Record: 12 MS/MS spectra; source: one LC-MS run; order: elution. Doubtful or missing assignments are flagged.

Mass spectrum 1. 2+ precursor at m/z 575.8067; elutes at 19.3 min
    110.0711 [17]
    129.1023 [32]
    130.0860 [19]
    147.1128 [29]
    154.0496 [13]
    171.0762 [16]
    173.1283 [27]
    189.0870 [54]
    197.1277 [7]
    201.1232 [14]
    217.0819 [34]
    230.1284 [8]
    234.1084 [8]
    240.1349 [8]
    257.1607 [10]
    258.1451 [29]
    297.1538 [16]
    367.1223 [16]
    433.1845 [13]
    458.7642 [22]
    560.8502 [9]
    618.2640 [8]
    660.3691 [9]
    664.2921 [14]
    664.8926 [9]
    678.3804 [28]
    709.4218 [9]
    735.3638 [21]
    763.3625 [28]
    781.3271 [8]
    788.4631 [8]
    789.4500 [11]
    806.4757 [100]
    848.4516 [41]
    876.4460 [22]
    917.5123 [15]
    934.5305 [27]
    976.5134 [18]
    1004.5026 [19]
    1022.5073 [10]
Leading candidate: unassigned

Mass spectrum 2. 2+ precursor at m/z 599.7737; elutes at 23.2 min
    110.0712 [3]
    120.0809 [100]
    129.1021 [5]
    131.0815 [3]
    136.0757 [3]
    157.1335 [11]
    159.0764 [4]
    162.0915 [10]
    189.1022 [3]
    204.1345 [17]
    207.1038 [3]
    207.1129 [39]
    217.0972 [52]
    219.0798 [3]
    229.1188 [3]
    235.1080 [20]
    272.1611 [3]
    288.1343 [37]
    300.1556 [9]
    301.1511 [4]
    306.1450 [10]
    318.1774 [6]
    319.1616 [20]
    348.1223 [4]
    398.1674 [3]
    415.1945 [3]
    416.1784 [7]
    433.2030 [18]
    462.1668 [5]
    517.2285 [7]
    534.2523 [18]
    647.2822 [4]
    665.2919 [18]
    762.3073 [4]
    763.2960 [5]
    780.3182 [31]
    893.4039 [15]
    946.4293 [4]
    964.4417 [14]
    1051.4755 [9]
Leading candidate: FSALDMTNN(+0.98)GK
Estimated confidence: 85%
Other contenders: FSALDMTN(+0.98)NGK (prob. 15%)
Explained peaks (first sequence): 204.1345 -> y2; 319.1616 -> y3; 433.2030 -> y4; 780.3182 -> y7; 893.4039 -> y8; 964.4417 -> y9; 1051.4755 -> y10; 235.1080 -> b2; 306.1450 -> b3; 534.2523 -> b5; 665.2919 -> b6; 129.1021 -> y1-H2O; 301.1511 -> y3-H2O; 415.1945 -> y4-H2O; 416.1784 -> y4-NH3; 517.2285 -> y5-NH3; 762.3073 -> y7-H2O; 763.2960 -> y7-NH3; 946.4293 -> y9-H2O; 217.0972 -> b2-H2O; 288.1343 -> b3-H2O; 647.2822 -> b6-H2O; 207.1129 -> a2; 131.0815 -> int(SA-CO); 159.0764 -> int(SA); 229.1188 -> int(LD); 272.1611 -> int(SAL); 300.1556 -> int(ALD); 348.1223 -> int(DMT); 462.1668 -> int(DMTN); 120.0809 -> immonium F

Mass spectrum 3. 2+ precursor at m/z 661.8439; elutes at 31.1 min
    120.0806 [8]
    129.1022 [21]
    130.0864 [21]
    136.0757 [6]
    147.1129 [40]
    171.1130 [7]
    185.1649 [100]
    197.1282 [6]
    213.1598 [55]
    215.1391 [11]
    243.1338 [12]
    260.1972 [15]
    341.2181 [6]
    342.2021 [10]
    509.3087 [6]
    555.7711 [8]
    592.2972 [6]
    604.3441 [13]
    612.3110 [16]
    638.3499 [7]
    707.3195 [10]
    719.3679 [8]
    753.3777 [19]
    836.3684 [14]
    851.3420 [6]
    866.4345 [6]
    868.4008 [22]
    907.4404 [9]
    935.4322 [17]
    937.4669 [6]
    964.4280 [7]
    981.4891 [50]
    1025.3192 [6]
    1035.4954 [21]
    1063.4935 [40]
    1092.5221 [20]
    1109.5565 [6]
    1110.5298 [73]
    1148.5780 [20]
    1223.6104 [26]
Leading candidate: VLELDDEVQIK and a sodium ion in place of a proton (+21.982 Da), position not fixed by the fragments
Estimated confidence: 90%
Explained peaks: 147.1129 -> y1; 260.1972 -> y2; 638.3499 -> y5; 753.3777 -> y6; 868.4008 -> y7; 981.4891 -> y8; 1110.5298 -> y9; 555.7711 -> y9^2; 1223.6104 -> y10; 612.3110 -> y10^2; 213.1598 -> b2; 342.2021 -> b3; 836.3684 -> b7; 935.4322 -> b8; 1063.4935 -> b9; 129.1022 -> y1-H2O; 130.0864 -> y1-NH3; 1092.5221 -> y9-H2O; 185.1649 -> a2; 907.4404 -> a8; 1035.4954 -> a9; 215.1391 -> int(LE-CO); 243.1338 -> int(LE); 341.2181 -> int(VQI)

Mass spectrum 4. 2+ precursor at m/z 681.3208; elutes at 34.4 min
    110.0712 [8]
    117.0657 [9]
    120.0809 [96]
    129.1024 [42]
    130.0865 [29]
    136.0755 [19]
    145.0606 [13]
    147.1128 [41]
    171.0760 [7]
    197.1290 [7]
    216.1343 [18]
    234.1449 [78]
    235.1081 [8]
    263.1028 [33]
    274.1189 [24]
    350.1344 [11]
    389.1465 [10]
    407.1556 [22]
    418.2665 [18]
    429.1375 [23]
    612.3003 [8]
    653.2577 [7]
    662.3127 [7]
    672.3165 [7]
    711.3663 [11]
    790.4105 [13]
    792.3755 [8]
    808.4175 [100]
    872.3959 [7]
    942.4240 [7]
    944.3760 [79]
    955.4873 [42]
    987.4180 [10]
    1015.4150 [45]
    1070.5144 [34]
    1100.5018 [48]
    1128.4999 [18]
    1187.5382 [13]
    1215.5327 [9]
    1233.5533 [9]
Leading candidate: GSFDFPVGDAISK + a sodium ion in place of a proton (+21.982 Da) (site open)
Estimated confidence: 90%
Explained peaks: 147.1128 -> y1; 234.1449 -> y2; 418.2665 -> y4; 612.3003 -> y6; 711.3663 -> y7; 808.4175 -> y8; 955.4873 -> y9; 1070.5144 -> y10; 145.0606 -> b2; 407.1556 -> b4; 944.3760 -> b9; 1015.4150 -> b10; 1128.4999 -> b11; 1215.5327 -> b12; 129.1024 -> y1-H2O; 130.0865 -> y1-NH3; 216.1343 -> y2-H2O; 790.4105 -> y8-H2O; 274.1189 -> b3-H2O; 389.1465 -> b4-H2O; 117.0657 -> a2; 987.4180 -> a10; 1100.5018 -> a11; 1187.5382 -> a12; 672.3165 -> precursor-H2O^2; 197.1290 -> int(PV); 235.1081 -> int(SF); 263.1028 -> int(FD); 350.1344 -> int(SFD); 120.0809 -> immonium F

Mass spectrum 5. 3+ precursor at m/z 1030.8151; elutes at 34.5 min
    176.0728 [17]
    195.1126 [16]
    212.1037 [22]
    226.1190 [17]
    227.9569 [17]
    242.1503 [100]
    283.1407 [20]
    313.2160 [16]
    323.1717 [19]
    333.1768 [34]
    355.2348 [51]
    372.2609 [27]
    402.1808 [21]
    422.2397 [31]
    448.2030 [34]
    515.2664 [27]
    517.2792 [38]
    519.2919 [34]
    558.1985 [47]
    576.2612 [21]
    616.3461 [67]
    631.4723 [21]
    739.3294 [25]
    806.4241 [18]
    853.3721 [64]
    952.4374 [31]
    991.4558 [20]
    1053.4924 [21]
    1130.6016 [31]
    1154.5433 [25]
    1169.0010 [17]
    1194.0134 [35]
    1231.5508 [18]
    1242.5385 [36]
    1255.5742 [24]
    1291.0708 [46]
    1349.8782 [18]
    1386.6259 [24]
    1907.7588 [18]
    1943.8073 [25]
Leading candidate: IQLC(+57.02)PPPPQVPNAC(+57.02)DM(+15.99)TTTVNYQDGEK at M+1
Estimated confidence: 70%
Other contenders: IQLC(+57.02)PPPPQVP(+15.99)NAC(+57.02)DMTTTVNYQDGEK at M+1 (prob. 10%)
Explained peaks (first sequence): 333.1768 -> y3; 448.2030 -> y4; 576.2612 -> y5; 739.3294 -> y6; 853.3721 -> y7; 952.4374 -> y8; 1053.4924 -> y9; 1154.5433 -> y10; 1255.5742 -> y11; 242.1503 -> b2; 355.2348 -> b3; 515.2664 -> b4; 806.4241 -> b7; 1130.6016 -> b10; 195.1126 -> int(PP); 212.1037 -> int(PN); 226.1190 -> int(PQ); 283.1407 -> int(PNA); 323.1717 -> int(PPQ); 402.1808 -> int(QLC(+57.02)); 422.2397 -> int(PPQV); 517.2792 -> int(PPPPQ); 519.2919 -> int(PPPQV); 558.1985 -> int(PNAC(+57.02)D); 616.3461 -> int(PPPPQV)

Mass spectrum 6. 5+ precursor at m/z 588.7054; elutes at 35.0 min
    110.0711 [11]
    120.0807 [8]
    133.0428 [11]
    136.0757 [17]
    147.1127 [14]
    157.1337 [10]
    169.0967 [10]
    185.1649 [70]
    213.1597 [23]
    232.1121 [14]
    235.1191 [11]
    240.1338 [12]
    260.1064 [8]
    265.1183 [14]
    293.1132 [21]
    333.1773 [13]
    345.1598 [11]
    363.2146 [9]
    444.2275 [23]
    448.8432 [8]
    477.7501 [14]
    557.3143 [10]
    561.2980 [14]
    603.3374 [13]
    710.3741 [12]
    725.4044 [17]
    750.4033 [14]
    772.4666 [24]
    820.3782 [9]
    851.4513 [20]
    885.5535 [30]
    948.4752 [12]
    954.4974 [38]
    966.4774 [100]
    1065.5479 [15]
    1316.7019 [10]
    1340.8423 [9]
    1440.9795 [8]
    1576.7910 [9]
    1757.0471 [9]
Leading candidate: IAC(+57.02)VLPALM(+15.99)DGIQSHPHKPFYTIGEK at M+1
Estimated confidence: 90%
Explained peaks: 147.1127 -> y1; 333.1773 -> y3; 710.3741 -> y6; 954.4974 -> y8; 477.7501 -> y8^2; 1316.7019 -> y11; 345.1598 -> b3; 444.2275 -> b4; 557.3143 -> b5; 725.4044 -> b7; 157.1337 -> a2; 363.2146 -> int(PHK); 110.0711 -> immonium H; 120.0807 -> immonium F; 133.0428 -> immonium C(cam); 136.0757 -> immonium Y

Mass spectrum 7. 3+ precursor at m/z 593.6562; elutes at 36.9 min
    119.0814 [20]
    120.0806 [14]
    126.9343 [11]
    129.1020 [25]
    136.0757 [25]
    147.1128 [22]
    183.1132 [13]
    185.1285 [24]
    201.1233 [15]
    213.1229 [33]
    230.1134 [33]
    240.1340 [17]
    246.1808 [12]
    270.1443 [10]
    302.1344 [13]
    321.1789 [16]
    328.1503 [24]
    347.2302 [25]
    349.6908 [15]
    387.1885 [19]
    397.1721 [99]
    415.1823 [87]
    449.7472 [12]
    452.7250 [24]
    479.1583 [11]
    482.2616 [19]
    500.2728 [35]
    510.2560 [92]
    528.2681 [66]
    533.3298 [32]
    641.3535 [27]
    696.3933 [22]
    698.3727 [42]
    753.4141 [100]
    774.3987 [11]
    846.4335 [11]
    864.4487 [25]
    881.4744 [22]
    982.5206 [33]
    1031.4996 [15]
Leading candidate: (+26.02)-VSDSLIGVTQGYSVTVK
Estimated confidence: 90%
Explained peaks: 147.1128 -> y1; 246.1808 -> y2; 347.2302 -> y3; 533.3298 -> y5; 696.3933 -> y6; 753.4141 -> y7; 881.4744 -> y8; 982.5206 -> y9; 213.1229 -> b2; 328.1503 -> b3; 415.1823 -> b4; 528.2681 -> b5; 641.3535 -> b6; 698.3727 -> b7; 129.1020 -> y1-H2O; 864.4487 -> y8-NH3; 397.1721 -> b4-H2O; 510.2560 -> b5-H2O; 185.1285 -> a2; 387.1885 -> a4; 500.2728 -> a5; 183.1132 -> int(SL-H2O); 201.1233 -> int(SL); 230.1134 -> int(TQ); 136.0757 -> immonium Y

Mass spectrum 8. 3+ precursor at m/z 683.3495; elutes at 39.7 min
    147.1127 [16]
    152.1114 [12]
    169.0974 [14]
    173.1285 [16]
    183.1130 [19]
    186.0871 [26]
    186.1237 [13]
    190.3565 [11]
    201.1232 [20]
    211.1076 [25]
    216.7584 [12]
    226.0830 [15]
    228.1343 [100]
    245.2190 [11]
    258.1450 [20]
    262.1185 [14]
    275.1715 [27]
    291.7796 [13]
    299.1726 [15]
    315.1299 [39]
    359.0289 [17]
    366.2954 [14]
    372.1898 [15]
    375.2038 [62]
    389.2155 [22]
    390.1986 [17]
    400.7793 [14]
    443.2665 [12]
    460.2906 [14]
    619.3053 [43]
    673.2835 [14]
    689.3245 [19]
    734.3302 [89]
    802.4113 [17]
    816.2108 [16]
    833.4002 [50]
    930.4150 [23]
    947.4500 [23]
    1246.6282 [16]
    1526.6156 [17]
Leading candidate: INFLGQEVSLNVN(+0.98)TENQK
Estimated confidence: 98%
Explained peaks: 147.1127 -> y1; 275.1715 -> y2; 389.2155 -> y3; 619.3053 -> y5; 734.3302 -> y6; 833.4002 -> y7; 947.4500 -> y8; 1246.6282 -> y11; 228.1343 -> b2; 375.2038 -> b3; 802.4113 -> b7; 258.1450 -> y2-NH3; 372.1898 -> y3-NH3; 930.4150 -> y8-NH3; 211.1076 -> b2-NH3; 173.1285 -> int(SL-CO); 183.1130 -> int(SL-H2O); 186.0871 -> int(GQ); 201.1232 -> int(SL); 262.1185 -> int(NF); 299.1726 -> int(LGQ); 315.1299 -> int(GQE)

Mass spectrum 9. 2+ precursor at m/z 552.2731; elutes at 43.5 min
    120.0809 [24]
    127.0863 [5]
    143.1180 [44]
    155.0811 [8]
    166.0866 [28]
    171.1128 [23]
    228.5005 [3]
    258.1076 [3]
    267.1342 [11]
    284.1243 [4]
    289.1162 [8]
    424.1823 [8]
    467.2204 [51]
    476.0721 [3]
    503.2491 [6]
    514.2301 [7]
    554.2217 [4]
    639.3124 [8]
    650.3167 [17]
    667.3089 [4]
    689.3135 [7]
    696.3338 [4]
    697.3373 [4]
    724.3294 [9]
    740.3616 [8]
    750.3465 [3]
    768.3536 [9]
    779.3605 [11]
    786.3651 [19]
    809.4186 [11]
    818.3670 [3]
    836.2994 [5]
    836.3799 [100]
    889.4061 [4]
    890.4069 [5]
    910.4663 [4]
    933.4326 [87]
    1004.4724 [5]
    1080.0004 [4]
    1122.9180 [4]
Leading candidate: none found

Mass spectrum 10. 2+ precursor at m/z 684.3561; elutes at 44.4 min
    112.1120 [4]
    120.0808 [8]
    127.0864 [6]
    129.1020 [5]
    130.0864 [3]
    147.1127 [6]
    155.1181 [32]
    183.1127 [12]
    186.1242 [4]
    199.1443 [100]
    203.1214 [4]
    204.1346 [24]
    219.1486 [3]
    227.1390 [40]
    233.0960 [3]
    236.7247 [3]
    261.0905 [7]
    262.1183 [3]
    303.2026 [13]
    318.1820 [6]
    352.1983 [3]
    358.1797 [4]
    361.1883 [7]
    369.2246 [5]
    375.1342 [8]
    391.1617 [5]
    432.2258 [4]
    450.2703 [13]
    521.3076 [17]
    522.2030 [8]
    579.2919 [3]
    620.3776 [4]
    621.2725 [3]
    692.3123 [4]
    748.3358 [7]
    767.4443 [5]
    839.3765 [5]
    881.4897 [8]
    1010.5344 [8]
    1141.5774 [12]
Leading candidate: (+26.02)-TVMENFVAFVGK
Estimated confidence: 80%
Explained peaks: 147.1127 -> y1; 204.1346 -> y2; 303.2026 -> y3; 450.2703 -> y4; 521.3076 -> y5; 620.3776 -> y6; 767.4443 -> y7; 881.4897 -> y8; 1010.5344 -> y9; 1141.5774 -> y10; 227.1390 -> b2; 358.1797 -> b3; 748.3358 -> b6; 129.1020 -> y1-H2O; 130.0864 -> y1-NH3; 186.1242 -> y2-H2O; 199.1443 -> a2; 233.0960 -> int(ME-CO); 261.0905 -> int(ME); 262.1183 -> int(NF); 318.1820 -> int(FVA); 361.1883 -> int(NFV); 375.1342 -> int(MEN); 391.1617 -> int(ENF); 432.2258 -> int(NFVA); 522.2030 -> int(MENF); 120.0808 -> immonium F

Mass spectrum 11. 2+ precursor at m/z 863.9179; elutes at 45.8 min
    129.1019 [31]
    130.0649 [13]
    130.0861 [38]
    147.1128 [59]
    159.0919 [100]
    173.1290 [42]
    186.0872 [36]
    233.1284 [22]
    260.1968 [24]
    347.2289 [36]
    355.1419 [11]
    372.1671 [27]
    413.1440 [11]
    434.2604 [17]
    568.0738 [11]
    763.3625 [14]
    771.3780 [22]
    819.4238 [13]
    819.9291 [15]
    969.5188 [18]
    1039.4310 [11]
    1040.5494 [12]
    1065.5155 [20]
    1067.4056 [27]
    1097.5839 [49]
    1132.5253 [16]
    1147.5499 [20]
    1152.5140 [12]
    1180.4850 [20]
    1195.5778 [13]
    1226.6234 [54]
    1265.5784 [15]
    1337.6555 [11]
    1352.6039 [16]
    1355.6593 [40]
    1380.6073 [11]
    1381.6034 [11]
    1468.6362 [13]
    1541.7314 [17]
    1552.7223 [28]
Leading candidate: ANWEEGAASELLSSLK + a sodium ion in place of a proton (+21.982 Da) (site open)
Estimated confidence: 90%
Explained peaks: 147.1128 -> y1; 260.1968 -> y2; 347.2289 -> y3; 434.2604 -> y4; 969.5188 -> y9; 1040.5494 -> y10; 1097.5839 -> y11; 1226.6234 -> y12; 1355.6593 -> y13; 1541.7314 -> y14; 771.3780 -> y14^2; 186.0872 -> b2; 372.1671 -> b3; 1067.4056 -> b10; 1180.4850 -> b11; 1380.6073 -> b13; 129.1019 -> y1-H2O; 130.0861 -> y1-NH3; 1337.6555 -> y13-H2O; 355.1419 -> b3-NH3; 1352.6039 -> a13; 159.0919 -> immonium W; 1381.6034 -> b13 13C

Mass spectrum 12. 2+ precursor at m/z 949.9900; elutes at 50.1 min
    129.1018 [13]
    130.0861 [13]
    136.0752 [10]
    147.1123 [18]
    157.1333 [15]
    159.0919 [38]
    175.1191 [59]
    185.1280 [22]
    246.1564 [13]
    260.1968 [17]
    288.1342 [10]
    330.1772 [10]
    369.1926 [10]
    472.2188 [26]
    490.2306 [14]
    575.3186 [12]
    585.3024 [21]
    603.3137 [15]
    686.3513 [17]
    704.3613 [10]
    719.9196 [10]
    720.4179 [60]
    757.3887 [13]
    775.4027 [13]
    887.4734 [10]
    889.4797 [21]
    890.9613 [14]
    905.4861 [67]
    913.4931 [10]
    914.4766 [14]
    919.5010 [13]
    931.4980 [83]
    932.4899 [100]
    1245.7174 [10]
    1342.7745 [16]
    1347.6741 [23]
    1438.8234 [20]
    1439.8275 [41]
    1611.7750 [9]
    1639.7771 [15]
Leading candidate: ALVEQVDQLLTDYEIK plus a sodium ion in place of a proton (+21.982 Da), site not determined
Estimated confidence: 35%
Explained peaks: 147.1123 -> y1; 260.1968 -> y2; 914.4766 -> y15^2; 185.1280 -> b2; 1347.6741 -> b12; 1639.7771 -> b14; 129.1018 -> y1-H2O; 130.0861 -> y1-NH3; 157.1333 -> a2; 1611.7750 -> a14; 136.0752 -> immonium Y

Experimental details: Proteins were cut into peptides with trypsin. Acquired on Q Exactive.